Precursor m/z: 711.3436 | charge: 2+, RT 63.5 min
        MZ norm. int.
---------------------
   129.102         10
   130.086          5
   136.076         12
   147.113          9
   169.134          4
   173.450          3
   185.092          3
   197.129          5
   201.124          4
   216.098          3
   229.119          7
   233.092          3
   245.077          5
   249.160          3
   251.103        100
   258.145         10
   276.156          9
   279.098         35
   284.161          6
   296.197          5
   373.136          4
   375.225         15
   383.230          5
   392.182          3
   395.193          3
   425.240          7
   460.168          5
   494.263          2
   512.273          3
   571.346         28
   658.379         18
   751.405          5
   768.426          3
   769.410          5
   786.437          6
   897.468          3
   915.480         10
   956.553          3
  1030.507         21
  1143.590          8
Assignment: DYLDEQSPVVEK (firm)
Modifications: none
Elemental formula: C62H96N14O24
Calculated mass: 1420.6722 Da
Share of listed intensity explained: 94%
Cleavages seen: 9 of 11
Taxon: Fusobacterium nucleatum
Measured neutral mass: 1420.673 Da
Order not fixed by the main ion series: D1-Y2, P8-V9
Peak labels: y1 = 147.11; y2 = 276.16; y3 = 375.23; y5 = 571.35; y6 = 658.38; y7 = 786.44; y8 = 915.48; y9 = 1030.51; y10 = 1143.59; b2 = 279.10; b3 = 392.18; y1-H2O = 129.10; y1-NH3 = 130.09; y2-H2O = 258.15; y7-H2O = 768.43; y7-NH3 = 769.41; y8-H2O = 897.47; a2 = 251.10; PV-CO internal = 169.13; SP internal = 185.09; PV internal = 197.13; LD-CO internal = 201.12; QS internal = 216.10; LD internal = 229.12; DE internal = 245.08; SPV internal = 284.16; PVV internal = 296.20; DEQ internal = 373.14; SPVV internal = 383.23; PVVE internal = 425.24; DEQS internal = 460.17; Y immonium = 136.08

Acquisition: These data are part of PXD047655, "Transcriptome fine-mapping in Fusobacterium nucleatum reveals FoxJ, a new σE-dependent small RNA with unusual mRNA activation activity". The analysed material came from Fusobacterium nucleatum subsp. nucleatum ATCC 23726. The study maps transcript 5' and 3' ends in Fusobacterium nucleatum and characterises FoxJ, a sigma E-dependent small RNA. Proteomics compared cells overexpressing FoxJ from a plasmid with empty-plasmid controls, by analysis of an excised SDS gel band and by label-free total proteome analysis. Experimental condition: strain: ATCC 23726; material: cells; genome: NZ_CP028109.1. Cleaved with trypsin. Spectra were recorded on Orbitrap Fusion using HCD fragmentation.